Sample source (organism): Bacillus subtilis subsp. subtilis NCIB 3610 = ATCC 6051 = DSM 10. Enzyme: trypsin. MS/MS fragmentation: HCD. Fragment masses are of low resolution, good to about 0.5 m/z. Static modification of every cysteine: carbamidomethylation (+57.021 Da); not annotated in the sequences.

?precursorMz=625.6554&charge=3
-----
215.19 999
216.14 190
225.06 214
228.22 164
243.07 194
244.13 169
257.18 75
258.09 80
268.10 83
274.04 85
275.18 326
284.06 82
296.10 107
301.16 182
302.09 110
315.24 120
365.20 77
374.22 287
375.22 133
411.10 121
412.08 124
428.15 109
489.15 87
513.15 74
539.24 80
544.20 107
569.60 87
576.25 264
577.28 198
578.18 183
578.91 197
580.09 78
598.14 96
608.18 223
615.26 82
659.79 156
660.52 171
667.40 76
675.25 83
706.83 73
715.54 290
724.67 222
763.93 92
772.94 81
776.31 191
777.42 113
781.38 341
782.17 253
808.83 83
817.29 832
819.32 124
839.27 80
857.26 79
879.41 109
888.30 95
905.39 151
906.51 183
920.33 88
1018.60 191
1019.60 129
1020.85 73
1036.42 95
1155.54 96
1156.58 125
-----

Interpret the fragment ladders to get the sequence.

For precursor m/z 625.6554 and charge 3+: neutral mass 1873.944 Da.

y ions, from the C-terminus, starting at water plus a proton (19.018):
y2 275.18: +256.16 = a mass that would fit K/Q + K/Q
y3 374.22: +99.04 = V
y4 489.15: +114.93 = D
y5 576.25: +87.10 = S
y6 675.25: +99.00 = V
y7 776.31: +101.06 = T
y8 905.39: +129.08 = E
y9 1018.60: +113.21 = L/I
y10 1155.54: +136.94 = H
Remaining mass between the last y ion and MH+: 719.41 = residues left unassigned

b series, N-terminal end first, starting from the mass of a proton (1.007):
b2 243.07: +242.06 = perhaps E + L/I, or K/Q + N (order unknown)
b 857.26: +614.19 = residues left unassigned

Given the precursor mass, the b ion at 243.07 and the y ion at 1155.54 break bonds that are 477.35 apart: residues left unassigned

Reading, N- to C-terminus: [gap 242.06][gap 477.35]HLETVSDV[gap 256.16] (unresolved stretches are given as masses). Each L may be isoleucine.

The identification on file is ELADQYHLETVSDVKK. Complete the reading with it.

- EL: calculated 242.127, observed 242.06
- ADQY: calculated 477.186, observed 477.35
- KK: calculated 256.190, observed 256.16
The whole peptide comes to 1873.942 Da, against 1873.944 measured.

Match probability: 0.99
Peak assignments:
m/z 215.19: a2 or b4^2
m/z 817.29: y14^2
m/z 781.38: y13^2
m/z 275.18: y2
m/z 374.22: y3
m/z 576.25: y5
m/z 225.06: b2-18
m/z 243.07: b2
m/z 1018.60: y9
m/z 776.31: y7
m/z 659.79: y11^2
m/z 905.39: y8
m/z 1019.60: y9 iso1
m/z 411.10: b4-18
m/z 777.42: y7 iso1
m/z 296.10: b3-18
m/z 1155.54: y10
m/z 489.15: y4
m/z 675.25: y6
m/z 839.27: b7-18
m/z 258.09: y2-17
m/z 857.26: b7
m/z 257.18: y2-18